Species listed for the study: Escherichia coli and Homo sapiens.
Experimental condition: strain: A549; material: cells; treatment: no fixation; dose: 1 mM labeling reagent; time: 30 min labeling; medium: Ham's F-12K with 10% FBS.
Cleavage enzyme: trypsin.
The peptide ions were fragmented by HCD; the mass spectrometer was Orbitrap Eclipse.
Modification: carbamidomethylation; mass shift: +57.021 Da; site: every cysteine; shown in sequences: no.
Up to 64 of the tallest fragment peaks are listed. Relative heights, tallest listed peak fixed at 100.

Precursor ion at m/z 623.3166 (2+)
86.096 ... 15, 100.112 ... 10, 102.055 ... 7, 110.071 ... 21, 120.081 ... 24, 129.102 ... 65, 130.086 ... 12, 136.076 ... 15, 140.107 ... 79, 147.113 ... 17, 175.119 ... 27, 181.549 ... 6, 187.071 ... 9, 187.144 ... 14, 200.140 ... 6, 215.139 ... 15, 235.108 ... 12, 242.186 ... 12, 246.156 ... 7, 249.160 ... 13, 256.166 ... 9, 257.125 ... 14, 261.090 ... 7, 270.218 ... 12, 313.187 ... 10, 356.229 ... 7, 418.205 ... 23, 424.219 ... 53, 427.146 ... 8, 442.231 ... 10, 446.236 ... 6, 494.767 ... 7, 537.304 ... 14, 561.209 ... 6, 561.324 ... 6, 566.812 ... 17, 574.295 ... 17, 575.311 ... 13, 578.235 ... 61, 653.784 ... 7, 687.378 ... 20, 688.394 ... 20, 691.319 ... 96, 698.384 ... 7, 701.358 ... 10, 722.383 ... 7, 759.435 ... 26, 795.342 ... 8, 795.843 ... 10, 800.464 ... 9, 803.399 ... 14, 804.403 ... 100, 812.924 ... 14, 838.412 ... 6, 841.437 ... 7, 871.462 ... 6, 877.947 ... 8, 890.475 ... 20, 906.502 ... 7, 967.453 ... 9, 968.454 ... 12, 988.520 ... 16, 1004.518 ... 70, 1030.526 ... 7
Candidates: {"EGAK(prop)LLCGGER": "high, 90%"}
Mods: propionylation on K4; Formula: C51H88N16O18S; Calculated mass: 1244.6183 Da; Intensity explained: 38%; Backbone bonds with an ion: 7 of 10; Neutral mass: 1244.619 Da; Order not shown by the fragments: E1-G2, G8-E10
Annotated peaks: 175.119 = y1 | 418.205 = y4 | 578.235 = y5 | 691.319 = y6 | 804.403 = y7 | 988.520 = y8 | 494.767 = y8(2+) | 187.071 = b2 | 442.231 = b4 | 561.209 = y5-17 | 424.219 = b4-18 | 537.304 = b5-18 | 102.055 = a1 | 313.187 = internal-GAK(prop) | 86.096 = imm(L/I)